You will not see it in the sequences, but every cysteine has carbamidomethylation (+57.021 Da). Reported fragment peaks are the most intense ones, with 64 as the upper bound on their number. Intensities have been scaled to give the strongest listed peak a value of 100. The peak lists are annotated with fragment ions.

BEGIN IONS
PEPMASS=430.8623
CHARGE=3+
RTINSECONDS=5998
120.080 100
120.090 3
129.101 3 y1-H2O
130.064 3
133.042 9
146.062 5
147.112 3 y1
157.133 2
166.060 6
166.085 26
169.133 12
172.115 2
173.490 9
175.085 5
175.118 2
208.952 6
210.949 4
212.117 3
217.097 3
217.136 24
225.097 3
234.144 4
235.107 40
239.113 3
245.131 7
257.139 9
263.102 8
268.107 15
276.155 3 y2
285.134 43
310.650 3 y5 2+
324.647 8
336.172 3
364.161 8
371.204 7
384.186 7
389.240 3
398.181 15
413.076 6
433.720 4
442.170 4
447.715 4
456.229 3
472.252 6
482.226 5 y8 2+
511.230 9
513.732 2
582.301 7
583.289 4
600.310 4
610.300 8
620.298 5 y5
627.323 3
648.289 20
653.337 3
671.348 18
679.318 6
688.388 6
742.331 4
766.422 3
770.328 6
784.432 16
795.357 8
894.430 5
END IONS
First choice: DDPETLENTEK (0.85)
Formula: C52H83N13O25
Calculated monoisotopic mass: 1289.5623 Da
Matched intensity: 4%
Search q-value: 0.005
From protein: ABPA2 (Scgb1b2, O35176)
Residues the ladder does not order: D1-P3, E4-L6, E7-T9
Likely co-fragmented peptide: DFLMLAQTHSK, 3+, precursor 430.89. Ions: 234.144 = y2, 263.102 = b2, 371.204 = y3, 472.252 = y4, 600.310 = y5, 671.348 = y6, 784.432 = y7

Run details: The sample was sourced from Mus musculus. Protease used: trypsin. Tandem mass spectra were obtained on Orbitrap Fusion Lumos by means of HCD fragmentation.